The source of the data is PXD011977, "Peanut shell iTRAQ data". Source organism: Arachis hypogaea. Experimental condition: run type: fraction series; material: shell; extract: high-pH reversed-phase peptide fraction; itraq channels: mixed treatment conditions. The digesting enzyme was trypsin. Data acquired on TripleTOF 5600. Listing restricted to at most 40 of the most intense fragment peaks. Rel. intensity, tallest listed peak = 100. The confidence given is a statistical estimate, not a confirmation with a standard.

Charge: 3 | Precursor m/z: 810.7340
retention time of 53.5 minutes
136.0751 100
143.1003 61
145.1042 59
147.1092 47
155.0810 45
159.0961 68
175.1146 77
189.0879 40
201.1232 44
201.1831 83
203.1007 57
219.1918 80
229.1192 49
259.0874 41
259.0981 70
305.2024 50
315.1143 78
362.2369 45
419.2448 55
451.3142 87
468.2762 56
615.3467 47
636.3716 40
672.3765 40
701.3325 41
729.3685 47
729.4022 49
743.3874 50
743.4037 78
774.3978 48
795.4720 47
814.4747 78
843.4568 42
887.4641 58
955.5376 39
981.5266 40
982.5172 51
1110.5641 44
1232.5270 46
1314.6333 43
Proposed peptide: [iTRAQ8plex]-YFQVGTVVEDASEFYSER
Probability: 0.90
Backbone bonds with an ion: 5 of 17; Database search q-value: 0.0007; Protein: Fcf2 pre-rRNA processing C-terminal domain-containing protein (Ahy_A02g007913, A0A445EE55); Neutral mass: 2429.180 Da
Fragment matches: Y immonium at 136.0751, b_3+ at 743.4037, b_1+ at 468.2762, b_6-H2O+ at 982.5172, b_2+ at 615.3467, y_10+ at 1232.5270, y_5+ at 701.3325